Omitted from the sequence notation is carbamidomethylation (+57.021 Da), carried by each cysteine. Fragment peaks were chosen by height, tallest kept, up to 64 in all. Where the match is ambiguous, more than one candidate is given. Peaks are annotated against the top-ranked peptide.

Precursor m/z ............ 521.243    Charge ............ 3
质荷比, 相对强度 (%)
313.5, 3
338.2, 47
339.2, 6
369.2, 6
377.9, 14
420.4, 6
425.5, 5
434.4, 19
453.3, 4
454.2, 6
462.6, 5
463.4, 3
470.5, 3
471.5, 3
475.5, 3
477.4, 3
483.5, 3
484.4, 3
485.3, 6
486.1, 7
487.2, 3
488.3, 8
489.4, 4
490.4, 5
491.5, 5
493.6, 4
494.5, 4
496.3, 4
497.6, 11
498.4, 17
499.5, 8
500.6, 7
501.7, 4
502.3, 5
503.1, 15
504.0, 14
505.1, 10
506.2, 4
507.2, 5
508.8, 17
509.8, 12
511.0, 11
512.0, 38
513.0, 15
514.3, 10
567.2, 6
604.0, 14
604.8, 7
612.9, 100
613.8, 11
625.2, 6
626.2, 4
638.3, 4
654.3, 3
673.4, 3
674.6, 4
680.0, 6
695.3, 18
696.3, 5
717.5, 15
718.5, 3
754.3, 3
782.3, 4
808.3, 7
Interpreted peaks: [(338.2, "y2"), (453.3, "y3"), (567.2, "y4"), (638.3, "y5"), (695.3, "y6"), (808.3, "y7"), (717.5, "y12^2"), (488.3, "b4"), (754.3, "b6"), (377.9, "b6^2"), (434.4, "b7^2"), (498.4, "b9^2"), (612.9, "b11^2"), (604.0, "b11-18^2"), (696.3, "y6 M+1")]
Rank 1: KAQCHELGANDYR
Confidence in the match: confident
Share of listed intensity explained: 45%; Cleavages seen: 8 of 12; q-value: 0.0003; Precursor neutral mass: 1560.707 Da

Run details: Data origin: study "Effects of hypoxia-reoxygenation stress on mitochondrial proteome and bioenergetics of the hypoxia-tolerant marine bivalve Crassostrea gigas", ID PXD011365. Organism of origin: Magallana gigas. Conditions of this sample: material: gill mitochondria; extract: phosphoprotein-enriched mitochondrial proteins. Digestion of the proteins employed trypsin. For these spectra the fragmentation method was CID. Fragment m/z values are accurate only to about 0.5.